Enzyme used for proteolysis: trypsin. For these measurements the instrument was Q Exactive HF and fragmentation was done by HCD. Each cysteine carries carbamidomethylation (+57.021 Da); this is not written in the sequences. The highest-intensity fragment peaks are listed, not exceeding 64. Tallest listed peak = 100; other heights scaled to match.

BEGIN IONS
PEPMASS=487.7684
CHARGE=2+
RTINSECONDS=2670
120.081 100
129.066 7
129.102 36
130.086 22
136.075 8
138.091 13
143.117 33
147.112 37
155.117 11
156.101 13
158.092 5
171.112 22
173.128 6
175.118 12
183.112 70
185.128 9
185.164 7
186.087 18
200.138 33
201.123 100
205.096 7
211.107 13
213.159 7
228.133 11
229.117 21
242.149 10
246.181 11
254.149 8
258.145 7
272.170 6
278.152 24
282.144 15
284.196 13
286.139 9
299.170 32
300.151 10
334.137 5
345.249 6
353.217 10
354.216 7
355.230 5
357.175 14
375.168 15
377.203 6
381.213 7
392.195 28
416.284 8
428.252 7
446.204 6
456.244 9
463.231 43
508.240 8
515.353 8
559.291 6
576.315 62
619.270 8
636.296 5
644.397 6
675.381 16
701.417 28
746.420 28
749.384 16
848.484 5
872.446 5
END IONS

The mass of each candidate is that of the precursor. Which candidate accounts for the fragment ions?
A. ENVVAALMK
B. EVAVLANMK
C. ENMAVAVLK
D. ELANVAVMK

EVAVLANMK, choice B. A count of matched b and y ions gives 2 for A, 9 for B, 1 for C and 2 for D.

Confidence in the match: near certain, 99%
Fragment assignments: y1 147.112 | y2 278.152 | y3 392.195 | y4 463.231 | y5 576.315 | y6 675.381 | y7 746.420 | b2 229.117 | b3 300.151 | y1-H2O 129.102 | y1-NH3 130.086 | y3-NH3 375.168 | y4-NH3 446.204 | y5-NH3 559.291 | b2-H2O 211.107 | b3-H2O 282.144 | b4-H2O 381.213 | a2 201.123 | internal AVL 284.196 | internal LAN 299.170 | internal AVLA 355.230